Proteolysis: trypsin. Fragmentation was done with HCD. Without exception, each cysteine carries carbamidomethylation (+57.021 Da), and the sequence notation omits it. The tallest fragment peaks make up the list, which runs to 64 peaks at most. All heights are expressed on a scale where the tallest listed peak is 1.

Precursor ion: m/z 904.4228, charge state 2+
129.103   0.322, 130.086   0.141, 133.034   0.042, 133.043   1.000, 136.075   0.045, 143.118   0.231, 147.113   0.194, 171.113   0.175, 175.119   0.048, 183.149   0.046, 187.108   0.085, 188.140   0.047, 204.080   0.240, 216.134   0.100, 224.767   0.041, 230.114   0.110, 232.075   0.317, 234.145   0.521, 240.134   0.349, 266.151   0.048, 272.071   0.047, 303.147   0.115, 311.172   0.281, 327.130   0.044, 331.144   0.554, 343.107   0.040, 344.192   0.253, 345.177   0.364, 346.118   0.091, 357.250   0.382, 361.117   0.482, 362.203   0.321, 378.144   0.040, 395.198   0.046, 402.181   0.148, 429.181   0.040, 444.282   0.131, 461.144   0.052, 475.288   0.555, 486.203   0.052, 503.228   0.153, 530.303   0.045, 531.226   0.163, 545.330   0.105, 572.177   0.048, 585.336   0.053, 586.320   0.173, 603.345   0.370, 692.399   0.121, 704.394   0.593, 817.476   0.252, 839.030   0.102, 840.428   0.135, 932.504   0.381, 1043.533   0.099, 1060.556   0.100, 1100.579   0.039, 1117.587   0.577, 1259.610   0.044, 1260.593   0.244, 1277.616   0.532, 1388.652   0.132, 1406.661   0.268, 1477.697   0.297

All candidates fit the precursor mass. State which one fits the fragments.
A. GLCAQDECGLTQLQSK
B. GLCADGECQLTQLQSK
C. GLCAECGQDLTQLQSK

Answer: C
How many b and y ions match? 12 for A, 12 for B and 17 for C.

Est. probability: 0.99
Identified fragments: [(133.043, "imm C(cam)"), (704.394, "y6+"), (1117.587, "y10+"), (475.288, "y4+"), (331.144, "b3+"), (1277.616, "y11+"), (234.145, "y2+"), (361.117, "internal CAE"), (932.504, "y8+"), (603.345, "y5+"), (345.177, "y3-NH3+"), (129.103, "y1-H2O+"), (362.203, "y3+"), (232.075, "internal CA"), (1477.697, "y13+"), (1406.661, "y12+"), (344.192, "y3-H2O+"), (817.476, "y7+"), (1260.593, "y11-NH3+"), (204.080, "internal CA-CO"), (143.118, "a2+"), (147.113, "y1+"), (171.113, "b2+"), (586.320, "y5-NH3+"), (531.226, "b5+"), (503.228, "a5+"), (402.181, "b4+"), (130.086, "y1-NH3+"), (1388.652, "y12-H2O+"), (303.147, "a3+"), (230.114, "internal TQ"), (216.134, "y2-H2O+"), (1060.556, "y9+"), (1043.533, "y9-NH3+"), (346.118, "internal CGQ"), (585.336, "y5-H2O+"), (461.144, "internal CGQD"), (1259.610, "y11-H2O+"), (343.107, "internal CAE-H2O")]